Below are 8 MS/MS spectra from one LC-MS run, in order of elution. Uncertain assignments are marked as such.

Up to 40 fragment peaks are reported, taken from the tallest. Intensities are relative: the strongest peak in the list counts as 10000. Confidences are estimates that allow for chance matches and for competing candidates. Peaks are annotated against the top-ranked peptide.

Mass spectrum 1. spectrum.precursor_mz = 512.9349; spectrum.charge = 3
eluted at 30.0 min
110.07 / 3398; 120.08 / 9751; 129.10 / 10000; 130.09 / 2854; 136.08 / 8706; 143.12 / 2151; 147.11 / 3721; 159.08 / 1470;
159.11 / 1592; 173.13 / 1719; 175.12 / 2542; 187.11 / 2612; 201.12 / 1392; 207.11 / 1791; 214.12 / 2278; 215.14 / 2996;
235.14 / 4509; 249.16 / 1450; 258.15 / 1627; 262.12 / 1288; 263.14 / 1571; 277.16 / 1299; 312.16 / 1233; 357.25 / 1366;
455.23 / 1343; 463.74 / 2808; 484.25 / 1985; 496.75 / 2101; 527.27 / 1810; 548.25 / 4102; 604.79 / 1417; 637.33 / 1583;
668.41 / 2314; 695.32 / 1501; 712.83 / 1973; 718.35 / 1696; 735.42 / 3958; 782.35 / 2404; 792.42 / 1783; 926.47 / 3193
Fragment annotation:
- y1 +K, 147.11
- y8, 926.47
- y8++, 463.74
- y11++ +LSF, 637.33
- b2 +VY, 263.14
- y1-H2O, 129.10
- y1-NH3, 130.09
- y4-NH3, 455.23
- a2, 235.14
- imm. F, 120.08
- imm. Y, 136.08
Candidate peptides:
1) VYLSFPNKDNPNK picked at isotope +1 | weak, 55%

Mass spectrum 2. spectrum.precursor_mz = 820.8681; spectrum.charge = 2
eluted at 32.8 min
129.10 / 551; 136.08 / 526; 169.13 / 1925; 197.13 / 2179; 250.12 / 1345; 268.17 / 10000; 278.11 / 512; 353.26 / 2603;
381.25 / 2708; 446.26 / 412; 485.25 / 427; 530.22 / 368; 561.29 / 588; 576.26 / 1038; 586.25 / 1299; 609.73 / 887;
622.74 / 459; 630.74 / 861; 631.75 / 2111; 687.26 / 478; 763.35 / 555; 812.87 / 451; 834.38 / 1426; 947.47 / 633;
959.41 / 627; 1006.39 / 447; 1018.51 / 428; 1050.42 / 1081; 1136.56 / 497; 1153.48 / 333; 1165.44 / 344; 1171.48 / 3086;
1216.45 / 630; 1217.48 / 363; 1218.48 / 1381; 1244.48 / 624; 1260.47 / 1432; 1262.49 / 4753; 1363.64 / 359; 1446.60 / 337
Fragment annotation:
- y4, 446.26
- y5 +N[+0.9840], 561.29
- y7 +SD, 763.35
- y8 +A, 834.38
- y9 +I, 947.47
- y10 +A, 1018.51
- y13 +TDE, 1363.64
- b2 +NY, 278.11
- y1-H2O, 129.10
- a2, 250.12
- imm. Y, 136.08
Candidate peptides:
1) NYTDEAIASDN[+0.9840]DAIK | strong, 90%

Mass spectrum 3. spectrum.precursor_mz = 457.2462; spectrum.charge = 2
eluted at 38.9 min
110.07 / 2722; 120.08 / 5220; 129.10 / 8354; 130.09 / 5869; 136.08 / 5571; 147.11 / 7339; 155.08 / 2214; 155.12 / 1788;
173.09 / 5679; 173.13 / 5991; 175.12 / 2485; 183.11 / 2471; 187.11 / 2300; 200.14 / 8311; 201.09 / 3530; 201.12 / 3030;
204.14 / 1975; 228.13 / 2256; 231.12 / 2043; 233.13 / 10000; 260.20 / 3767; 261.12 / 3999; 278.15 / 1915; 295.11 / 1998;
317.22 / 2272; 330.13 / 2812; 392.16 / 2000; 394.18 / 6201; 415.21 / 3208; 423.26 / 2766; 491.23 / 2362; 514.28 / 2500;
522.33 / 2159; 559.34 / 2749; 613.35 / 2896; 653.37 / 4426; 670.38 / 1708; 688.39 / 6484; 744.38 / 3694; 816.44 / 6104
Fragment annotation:
- y1 +K, 147.11
- y2 +I, 260.20
- y3 +Y, 423.26
- y4 +V, 522.33
- y5 +M, 653.37
- y6 +Y, 816.44
- b2 +PY, 261.12
- b3 +M, 392.16
- b4 +V, 491.23
- y1-H2O, 129.10
- y1-NH3, 130.09
- a2, 233.13
- internal-YMV, 394.18
- imm. Y, 136.08
Candidate peptides:
1) PYMVYIK | very strong, 99%

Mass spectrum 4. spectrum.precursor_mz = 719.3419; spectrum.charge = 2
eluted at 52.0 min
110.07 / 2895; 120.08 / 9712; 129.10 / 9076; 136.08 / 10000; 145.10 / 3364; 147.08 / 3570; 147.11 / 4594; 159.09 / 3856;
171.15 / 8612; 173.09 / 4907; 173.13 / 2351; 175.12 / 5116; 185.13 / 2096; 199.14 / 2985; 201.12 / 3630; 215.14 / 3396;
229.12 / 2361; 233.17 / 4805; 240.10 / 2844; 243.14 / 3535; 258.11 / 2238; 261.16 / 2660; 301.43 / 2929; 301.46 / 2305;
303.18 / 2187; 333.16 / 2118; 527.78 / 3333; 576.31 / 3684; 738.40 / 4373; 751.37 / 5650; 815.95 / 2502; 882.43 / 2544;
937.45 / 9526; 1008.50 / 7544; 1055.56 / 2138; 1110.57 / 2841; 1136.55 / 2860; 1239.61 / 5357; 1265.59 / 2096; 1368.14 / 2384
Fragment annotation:
- y1 +R, 175.12
- y2 +Q, 303.18
- y5 +D[+57.0215]YL, 751.37
- y6 +W, 937.45
- y7 +A, 1008.50
- y8 +Q, 1136.55
- y9 +E, 1265.59
- b2 +TA, 173.09
- a2, 145.10
- imm. Y, 136.08
- imm. W, 159.09
Candidate peptides:
1) TAEQAWD[+57.0215]YLQR | moderate, 70%

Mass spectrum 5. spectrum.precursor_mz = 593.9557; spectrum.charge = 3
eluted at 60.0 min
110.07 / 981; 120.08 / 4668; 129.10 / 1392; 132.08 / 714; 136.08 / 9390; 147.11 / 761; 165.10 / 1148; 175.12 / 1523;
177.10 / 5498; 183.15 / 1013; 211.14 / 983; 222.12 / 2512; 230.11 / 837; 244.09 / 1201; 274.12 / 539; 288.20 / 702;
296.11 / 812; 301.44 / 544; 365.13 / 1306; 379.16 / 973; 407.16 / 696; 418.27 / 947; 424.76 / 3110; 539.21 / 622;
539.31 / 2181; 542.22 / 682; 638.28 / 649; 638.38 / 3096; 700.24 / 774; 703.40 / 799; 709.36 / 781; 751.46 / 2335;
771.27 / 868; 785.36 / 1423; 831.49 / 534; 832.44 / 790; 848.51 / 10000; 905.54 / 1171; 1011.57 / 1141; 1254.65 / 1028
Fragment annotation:
- y1 +K, 147.11
- y4 +ASL, 418.27
- y7 +DAV, 703.40
- y8 +E, 832.44
- b6, 539.21
- b7 +V, 638.28
- b8 +F, 785.36
- y1-H2O, 129.10
- imm. H, 110.07
- imm. F, 120.08
- imm. Y, 136.08
Candidate peptides:
1) AGSHGEVFYEDAVASLK | strong, 90%

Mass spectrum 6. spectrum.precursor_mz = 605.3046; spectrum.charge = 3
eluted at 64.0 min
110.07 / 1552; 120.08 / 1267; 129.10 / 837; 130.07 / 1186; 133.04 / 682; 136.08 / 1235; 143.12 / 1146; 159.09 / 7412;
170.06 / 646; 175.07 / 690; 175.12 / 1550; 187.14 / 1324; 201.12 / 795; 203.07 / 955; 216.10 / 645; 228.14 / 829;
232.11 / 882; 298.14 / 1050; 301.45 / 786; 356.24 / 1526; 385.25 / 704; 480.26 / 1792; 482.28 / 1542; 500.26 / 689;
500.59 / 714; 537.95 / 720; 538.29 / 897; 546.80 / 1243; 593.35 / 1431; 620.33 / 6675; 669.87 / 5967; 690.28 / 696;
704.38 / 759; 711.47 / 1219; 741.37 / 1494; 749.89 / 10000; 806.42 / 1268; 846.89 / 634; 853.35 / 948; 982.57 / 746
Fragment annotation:
- y1 +R, 175.12
- y3 +PL, 385.25
- y6 +IGR, 711.47
- y6++, 356.24
- y8++ +HD, 482.28
- y9++ +E, 546.80
- y10++ +F, 620.33
- y11++ +V, 669.87
- y12++ +C[+57.0215], 749.89
- y12+++, 500.26
- y13++ +I, 806.42
- y13+++, 537.95
- b2 +N[+0.9840]S, 203.07
- y9-NH3++, 538.29
- y12-NH3++, 741.37
- b3-H2O, 298.14
- a2, 175.07
- internal-SI, 201.12
- imm. H, 110.07
- imm. F, 120.08
- imm. C(cam), 133.04
- y12+++ isotope, 500.59
Candidate peptides:
1) N[+0.9840]SIC[+57.0215]VFEHDIGRPLR | very strong, 98%

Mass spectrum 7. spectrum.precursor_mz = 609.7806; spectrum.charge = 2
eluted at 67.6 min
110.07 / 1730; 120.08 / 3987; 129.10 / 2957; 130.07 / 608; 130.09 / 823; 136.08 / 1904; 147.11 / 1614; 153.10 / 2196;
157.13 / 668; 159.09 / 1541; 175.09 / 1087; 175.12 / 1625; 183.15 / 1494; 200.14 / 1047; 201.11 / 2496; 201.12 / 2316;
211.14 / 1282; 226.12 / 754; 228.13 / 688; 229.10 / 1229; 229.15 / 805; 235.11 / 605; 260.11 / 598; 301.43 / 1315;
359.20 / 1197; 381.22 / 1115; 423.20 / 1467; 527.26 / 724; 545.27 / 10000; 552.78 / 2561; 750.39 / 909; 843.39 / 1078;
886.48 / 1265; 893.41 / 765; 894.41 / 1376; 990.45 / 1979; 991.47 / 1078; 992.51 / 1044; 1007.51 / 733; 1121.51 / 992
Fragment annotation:
- y1 +K, 147.11
- y7, 843.39
- y9 +MF, 1121.51
- b2 +PM, 229.10
- y1-H2O, 129.10
- y1-NH3, 130.09
- a2, 201.11
- imm. F, 120.08
- imm. Y, 136.08
Candidate peptides:
1) PMFSLYDMSK | moderate, 80%

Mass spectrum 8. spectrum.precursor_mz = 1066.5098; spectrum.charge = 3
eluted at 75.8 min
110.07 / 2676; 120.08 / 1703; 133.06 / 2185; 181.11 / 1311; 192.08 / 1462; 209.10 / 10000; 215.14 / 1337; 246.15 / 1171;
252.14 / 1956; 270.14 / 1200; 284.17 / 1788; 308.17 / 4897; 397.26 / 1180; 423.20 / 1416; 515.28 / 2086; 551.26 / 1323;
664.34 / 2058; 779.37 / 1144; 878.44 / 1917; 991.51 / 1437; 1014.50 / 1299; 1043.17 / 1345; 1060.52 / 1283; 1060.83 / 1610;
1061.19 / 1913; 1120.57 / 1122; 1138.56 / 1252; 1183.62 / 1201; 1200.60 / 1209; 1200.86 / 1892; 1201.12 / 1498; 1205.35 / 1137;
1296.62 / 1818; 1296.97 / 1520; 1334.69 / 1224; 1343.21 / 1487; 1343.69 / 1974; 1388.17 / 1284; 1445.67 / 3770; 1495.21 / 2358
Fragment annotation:
- y2 +HK, 284.17
- y3 +I, 397.26
- y8, 1014.50
- y23++, 1388.17
- y24++ +N[+0.9840], 1445.67
- y25++ +V, 1495.21
- b2 +AH, 209.10
- b3 +V, 308.17
- b4 +N[+0.9840], 423.20
- a2, 181.11
- parent-NH3+++, 1060.83
- imm. H, 110.07
- imm. F, 120.08
Candidate peptides:
1) AHVN[+0.9840]GETVVRPLMHEFYSDSQTWDIHK | weak, 60%

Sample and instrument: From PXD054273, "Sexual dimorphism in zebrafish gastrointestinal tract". Derived from Danio rerio. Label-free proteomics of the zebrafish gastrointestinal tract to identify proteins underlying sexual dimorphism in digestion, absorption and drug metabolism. Sample conditions: material: gastrointestinal tract. Digestion protease: trypsin. Recorded with HCD fragmentation (instrument: Q Exactive HF).